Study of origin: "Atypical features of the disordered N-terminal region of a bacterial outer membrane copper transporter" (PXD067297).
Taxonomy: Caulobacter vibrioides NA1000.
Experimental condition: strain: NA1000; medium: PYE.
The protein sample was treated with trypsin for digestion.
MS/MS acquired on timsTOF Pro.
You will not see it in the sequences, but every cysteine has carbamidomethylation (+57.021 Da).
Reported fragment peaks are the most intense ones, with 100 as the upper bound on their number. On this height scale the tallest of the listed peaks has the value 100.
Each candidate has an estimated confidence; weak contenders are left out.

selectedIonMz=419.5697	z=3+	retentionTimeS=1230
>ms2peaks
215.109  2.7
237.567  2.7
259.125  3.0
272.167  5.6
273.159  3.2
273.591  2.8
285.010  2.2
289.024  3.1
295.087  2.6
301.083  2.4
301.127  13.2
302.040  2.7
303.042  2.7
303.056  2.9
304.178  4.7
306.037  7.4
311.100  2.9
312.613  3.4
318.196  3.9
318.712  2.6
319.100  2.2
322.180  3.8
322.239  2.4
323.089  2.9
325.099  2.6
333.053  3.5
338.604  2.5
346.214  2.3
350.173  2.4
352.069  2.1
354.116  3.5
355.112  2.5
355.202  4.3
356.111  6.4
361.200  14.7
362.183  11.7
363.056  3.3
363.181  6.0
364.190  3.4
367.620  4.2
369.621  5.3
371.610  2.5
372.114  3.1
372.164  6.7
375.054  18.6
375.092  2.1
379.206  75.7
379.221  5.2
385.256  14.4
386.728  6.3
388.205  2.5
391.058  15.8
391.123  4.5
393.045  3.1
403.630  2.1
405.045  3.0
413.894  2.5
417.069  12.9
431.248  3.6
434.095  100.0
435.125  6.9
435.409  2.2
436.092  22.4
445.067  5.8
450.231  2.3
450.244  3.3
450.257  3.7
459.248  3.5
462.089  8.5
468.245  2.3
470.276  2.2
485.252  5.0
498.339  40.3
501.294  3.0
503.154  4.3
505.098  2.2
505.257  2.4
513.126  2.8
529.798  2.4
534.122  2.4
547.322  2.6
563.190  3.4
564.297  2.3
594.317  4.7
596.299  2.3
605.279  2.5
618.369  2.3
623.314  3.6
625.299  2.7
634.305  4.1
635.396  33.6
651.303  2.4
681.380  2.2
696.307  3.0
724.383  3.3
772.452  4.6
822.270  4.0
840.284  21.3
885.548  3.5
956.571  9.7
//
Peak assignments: y4 498.339, y5 635.396, y3 385.256, b2 301.127, y8 956.571, b3 372.164, y6++ 386.728, y2 272.167, b4 485.252, y6 772.452, y5++ 318.196, y7 885.548, y9++ 547.322, internal LHH 388.205, p-NH3+++ 413.894, y5-NH3 618.369, y8-NH3++ 470.276
Hits:
1. YHALHHLLPR, 99%
Modifications: none | Formula: C59H89N19O12 | Theoretical neutral mass: 1255.6938 Da | Precursor error: -5.2 ppm | Share of listed intensity explained: 23% | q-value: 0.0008 | From protein: Ceramide hydroxylase (cerH, A0A0H3C677) | Taxon: Caulobacter vibrioides | Neutral mass: 1255.687 Da | Stretches of unproven order: P9-R10